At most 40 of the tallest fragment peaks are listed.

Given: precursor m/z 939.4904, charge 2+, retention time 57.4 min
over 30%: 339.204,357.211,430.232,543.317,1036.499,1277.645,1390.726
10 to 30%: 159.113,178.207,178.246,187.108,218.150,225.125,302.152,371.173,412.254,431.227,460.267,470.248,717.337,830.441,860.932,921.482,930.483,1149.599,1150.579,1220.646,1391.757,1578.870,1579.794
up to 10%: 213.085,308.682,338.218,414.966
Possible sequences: {"SVIGMIGALDSYQLPDAK": 0.99}
Modified residues: none
Precursor error: +3.1 ppm
Share of listed intensity explained: 65%
Cleavages seen: 10 of 17
Source protein: Uncharacterized protein (I4F81_005478, A0ACC3BZK3)
Residues: 931-948
Residues whose order the peaks leave open: S1-V2, I3-G4, G7-A8, S11-Q13, P15-D16, A17-K18
What each peak is: y4 at 430.232, y12 at 1277.645, y9 at 1036.499, y5 at 543.317, y13 at 1390.726, b4-H2O at 339.204, b4 at 357.211, y2 at 218.150, b2 at 187.108, y8 at 921.482, a2 at 159.113, y10 at 1149.599, b5-H2O at 470.248, int(IGM) at 302.152, prec-H2O 2+ at 930.483

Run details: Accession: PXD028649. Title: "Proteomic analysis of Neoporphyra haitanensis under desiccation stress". Species: Pyropia haitanensis. Conditions of this sample: material: thalli; treatment: hydrated (control). Peptides were produced with trypsin as the protease. MS/MS on Orbitrap Fusion Lumos, fragmentation by HCD.